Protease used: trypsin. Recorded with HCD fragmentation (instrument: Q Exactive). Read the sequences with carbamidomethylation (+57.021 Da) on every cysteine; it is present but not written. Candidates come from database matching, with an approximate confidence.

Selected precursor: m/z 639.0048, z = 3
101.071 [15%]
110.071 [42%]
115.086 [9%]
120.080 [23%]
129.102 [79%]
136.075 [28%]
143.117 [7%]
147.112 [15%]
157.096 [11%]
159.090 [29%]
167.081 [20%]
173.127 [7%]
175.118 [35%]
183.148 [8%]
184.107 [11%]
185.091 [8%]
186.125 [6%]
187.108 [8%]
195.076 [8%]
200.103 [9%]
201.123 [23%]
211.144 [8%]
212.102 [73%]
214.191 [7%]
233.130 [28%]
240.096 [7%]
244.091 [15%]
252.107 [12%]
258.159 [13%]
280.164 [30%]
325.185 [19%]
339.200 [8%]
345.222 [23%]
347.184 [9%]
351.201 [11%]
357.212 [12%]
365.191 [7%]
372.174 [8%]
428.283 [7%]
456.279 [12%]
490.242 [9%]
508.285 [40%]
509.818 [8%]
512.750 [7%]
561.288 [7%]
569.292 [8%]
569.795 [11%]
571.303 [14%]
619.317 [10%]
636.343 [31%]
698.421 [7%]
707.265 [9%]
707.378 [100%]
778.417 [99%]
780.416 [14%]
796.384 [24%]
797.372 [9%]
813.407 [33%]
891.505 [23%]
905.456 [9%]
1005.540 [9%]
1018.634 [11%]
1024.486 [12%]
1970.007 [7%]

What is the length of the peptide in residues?
It has 17 residues.

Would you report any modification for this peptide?
No, none.

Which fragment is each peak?
  175.118 y1
  345.222 y3
  508.285 y4
  636.343 y5
  707.378 y6
  778.417 y7
  891.505 y8
  1005.540 y9
  357.212 b3
  456.279 b4
  571.303 b5
  813.407 b7
  1024.486 b9
  512.750 b9^2+
  569.292 b10^2+
  619.317 y5-NH3
  339.200 b3-H2O
  796.384 b7-NH3
  214.191 a2
  428.283 a4
  184.107 NP-CO internal
  200.103 AQ internal
  212.102 NP internal
  244.091 DQ internal
  325.185 PNL internal
  101.071 Imm-Q
  136.075 Imm-Y
  569.795 b10^2+ M+1

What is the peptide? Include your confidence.
KIDVDQNPNLAAQYGIR (99%)

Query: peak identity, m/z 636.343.
m/z 636.343 is due to y5, that is, the last 5 residues (QYGIR), charge 1+.

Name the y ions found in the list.
y1, y3, y4, y5, y6, y7, y8 and y9.

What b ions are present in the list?
b3, b4, b5, b7, b9 and b10.

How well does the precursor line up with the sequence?
Theoretical m/z 639.0059; mass error -1.7 ppm.